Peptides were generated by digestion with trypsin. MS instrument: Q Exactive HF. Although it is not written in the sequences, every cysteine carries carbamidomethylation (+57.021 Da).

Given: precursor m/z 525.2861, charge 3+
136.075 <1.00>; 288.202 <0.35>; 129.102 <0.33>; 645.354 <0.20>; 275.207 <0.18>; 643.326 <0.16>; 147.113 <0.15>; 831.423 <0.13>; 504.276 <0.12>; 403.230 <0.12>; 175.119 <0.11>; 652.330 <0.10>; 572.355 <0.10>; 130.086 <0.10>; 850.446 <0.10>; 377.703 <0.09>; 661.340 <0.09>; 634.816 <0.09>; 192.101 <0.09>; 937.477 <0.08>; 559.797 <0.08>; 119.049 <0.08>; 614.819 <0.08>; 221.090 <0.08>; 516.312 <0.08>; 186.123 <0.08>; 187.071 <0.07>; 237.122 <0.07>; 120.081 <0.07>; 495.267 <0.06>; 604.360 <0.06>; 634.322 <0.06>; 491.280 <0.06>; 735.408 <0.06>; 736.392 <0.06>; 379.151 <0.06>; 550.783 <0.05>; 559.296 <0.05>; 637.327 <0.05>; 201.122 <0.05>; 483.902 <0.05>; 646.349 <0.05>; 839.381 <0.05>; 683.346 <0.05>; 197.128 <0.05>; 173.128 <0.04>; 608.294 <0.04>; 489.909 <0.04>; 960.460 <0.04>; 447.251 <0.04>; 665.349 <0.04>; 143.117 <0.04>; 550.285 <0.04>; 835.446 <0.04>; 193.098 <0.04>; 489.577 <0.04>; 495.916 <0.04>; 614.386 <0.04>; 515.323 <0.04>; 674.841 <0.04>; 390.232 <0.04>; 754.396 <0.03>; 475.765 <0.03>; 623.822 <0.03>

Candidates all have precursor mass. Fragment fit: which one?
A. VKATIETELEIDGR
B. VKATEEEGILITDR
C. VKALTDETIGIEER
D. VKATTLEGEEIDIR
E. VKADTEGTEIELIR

Candidate D. Matches among the b and y ions: 2 for A, 2 for B, 1 for C, 8 for D and 2 for E.

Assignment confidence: 0.99
Labelled peaks: 175.119: y1, 288.202: y2, 403.230: y3, 516.312: y4, 645.354: y5, 831.423: y7, 960.460: y8, 614.386: b6, 634.816: b12-H2O(2+)